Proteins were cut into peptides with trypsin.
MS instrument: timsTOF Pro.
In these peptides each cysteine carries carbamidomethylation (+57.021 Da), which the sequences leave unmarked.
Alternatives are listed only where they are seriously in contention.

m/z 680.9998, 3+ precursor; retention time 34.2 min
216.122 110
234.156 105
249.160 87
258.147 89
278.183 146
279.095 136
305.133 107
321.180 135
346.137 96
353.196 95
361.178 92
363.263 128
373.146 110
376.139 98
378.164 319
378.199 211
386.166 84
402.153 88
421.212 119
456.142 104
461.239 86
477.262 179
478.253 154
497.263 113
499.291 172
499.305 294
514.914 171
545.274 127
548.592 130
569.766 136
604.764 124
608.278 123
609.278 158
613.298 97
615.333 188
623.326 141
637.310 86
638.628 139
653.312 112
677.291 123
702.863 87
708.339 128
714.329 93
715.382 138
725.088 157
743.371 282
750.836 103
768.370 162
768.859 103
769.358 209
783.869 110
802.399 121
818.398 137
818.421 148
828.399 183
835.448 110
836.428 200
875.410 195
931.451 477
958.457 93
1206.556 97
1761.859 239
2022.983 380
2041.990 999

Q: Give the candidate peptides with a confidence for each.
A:
#1 KYDVMVVYYHEHVGSSK	very strong

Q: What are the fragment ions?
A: y3 321.180; y4 378.199; y5 477.262; y7 743.371; y10 1206.556; y11++ 653.312; y13++ 768.370; y15++ 875.410; b5 637.310; b7 835.448; b11++ 714.329; y4-NH3 361.178; b7-NH3 818.421

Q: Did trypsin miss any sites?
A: 1 missed, following K1.

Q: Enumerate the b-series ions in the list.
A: b5, b7 and b11.